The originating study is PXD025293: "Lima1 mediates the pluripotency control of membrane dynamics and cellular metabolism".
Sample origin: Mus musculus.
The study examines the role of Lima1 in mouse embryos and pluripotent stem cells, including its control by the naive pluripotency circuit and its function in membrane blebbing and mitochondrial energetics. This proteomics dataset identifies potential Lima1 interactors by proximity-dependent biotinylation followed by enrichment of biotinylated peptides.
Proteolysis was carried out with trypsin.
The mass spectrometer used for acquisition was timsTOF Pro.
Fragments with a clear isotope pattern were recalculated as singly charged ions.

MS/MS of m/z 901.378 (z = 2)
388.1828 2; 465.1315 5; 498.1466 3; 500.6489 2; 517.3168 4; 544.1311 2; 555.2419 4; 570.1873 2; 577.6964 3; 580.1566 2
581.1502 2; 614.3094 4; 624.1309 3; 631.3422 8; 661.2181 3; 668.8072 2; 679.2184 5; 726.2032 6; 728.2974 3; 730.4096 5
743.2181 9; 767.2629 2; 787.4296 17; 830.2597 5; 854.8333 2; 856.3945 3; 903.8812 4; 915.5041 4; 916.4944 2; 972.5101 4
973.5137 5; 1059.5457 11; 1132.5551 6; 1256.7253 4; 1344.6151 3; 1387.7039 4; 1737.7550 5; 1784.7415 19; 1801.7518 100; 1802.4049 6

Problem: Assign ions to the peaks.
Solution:
* 631.3422 = y5
* 730.4096 = y6 +V
* 787.4296 = y7 +G
* 915.5041 = y8 +Q
* 972.5101 = y9 +G
* 1059.5457 = y10 +S
* 465.1315 = b4
* 580.1566 = b5 +D
* 743.2181 = b6 +Y
* 830.2597 = b7 +S
* 614.3094 = y5-NH3
* 679.2184 = b6-CH4SO
* 1801.7518 = prec

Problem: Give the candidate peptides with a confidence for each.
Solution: DM[Oxidation]DSDYSGQGVDQLQK
Chance of being right: 0.99